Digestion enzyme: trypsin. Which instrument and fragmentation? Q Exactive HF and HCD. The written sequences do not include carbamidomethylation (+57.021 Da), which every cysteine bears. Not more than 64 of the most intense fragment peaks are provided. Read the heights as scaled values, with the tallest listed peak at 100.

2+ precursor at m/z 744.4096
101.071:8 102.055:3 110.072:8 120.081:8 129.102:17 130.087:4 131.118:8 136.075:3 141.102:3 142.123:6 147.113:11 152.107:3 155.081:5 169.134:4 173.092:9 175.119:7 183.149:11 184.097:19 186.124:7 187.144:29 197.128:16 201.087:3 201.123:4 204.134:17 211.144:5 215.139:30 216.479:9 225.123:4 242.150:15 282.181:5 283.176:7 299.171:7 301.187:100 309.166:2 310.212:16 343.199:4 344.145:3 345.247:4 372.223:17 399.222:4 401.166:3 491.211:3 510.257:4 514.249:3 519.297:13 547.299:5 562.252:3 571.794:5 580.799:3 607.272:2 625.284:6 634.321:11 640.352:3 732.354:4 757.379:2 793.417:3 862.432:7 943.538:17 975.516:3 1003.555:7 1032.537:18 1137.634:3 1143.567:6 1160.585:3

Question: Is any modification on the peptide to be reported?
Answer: The answer is yes: succinylation on K7.

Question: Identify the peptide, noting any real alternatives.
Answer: LTIQGLK[Succinyl]DFAPGK - very likely

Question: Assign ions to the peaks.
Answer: 147.113 y1 | 204.134 y2 | 301.187 y3 | 372.223 y4 | 519.297 y5 | 634.321 y6 | 862.432 y7 | 975.516 y8 | 1032.537 y9 | 1160.585 y10 | 580.799 y10++ | 215.139 b2 | 129.102 y1-H2O | 130.087 y1-NH3 | 186.124 y2-H2O | 283.176 y3-H2O | 1143.567 y10-NH3 | 571.794 y10-H2O++ | 197.128 b2-H2O | 310.212 b3-H2O | 187.144 a2 | 155.081 internal-PG | 242.150 internal-IQ | 299.171 internal-IQG | 343.199 internal-TIQ | 344.145 internal-K[Succinyl]D | 399.222 internal-GLK[Succinyl] | 491.211 internal-K[Succinyl]DF | 514.249 internal-GLK[Succinyl]D | 562.252 internal-K[Succinyl]DFA | 101.071 imm. Q | 120.081 imm. F

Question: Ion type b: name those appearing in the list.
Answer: b2.

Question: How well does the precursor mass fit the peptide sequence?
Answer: The mass error is +1.0 ppm, as the calculated m/z is 744.4088.